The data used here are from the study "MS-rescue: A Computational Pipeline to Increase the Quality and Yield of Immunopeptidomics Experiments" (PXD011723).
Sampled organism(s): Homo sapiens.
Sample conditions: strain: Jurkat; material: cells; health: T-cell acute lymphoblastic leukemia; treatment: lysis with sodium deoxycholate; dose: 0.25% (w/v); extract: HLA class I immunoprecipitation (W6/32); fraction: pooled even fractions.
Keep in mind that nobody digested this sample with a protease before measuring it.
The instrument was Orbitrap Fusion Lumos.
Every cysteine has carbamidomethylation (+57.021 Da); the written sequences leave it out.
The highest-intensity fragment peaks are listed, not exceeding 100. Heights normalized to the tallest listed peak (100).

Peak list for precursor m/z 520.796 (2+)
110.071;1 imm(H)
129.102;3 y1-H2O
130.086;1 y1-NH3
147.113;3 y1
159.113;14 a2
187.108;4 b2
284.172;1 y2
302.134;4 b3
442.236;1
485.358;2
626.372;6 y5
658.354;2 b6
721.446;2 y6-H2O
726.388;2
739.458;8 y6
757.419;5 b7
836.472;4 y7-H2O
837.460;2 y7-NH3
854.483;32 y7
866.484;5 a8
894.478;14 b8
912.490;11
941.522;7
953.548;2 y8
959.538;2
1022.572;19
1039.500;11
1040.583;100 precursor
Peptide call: SVDLSRVHK, 99%
PTMs: none | Molecular formula: C44H77N15O14 | Matched intensity: 80% | Taxon: Homo sapiens | Measured neutral mass: 1039.577 Da | Residues whose order the peaks leave open: S5-R6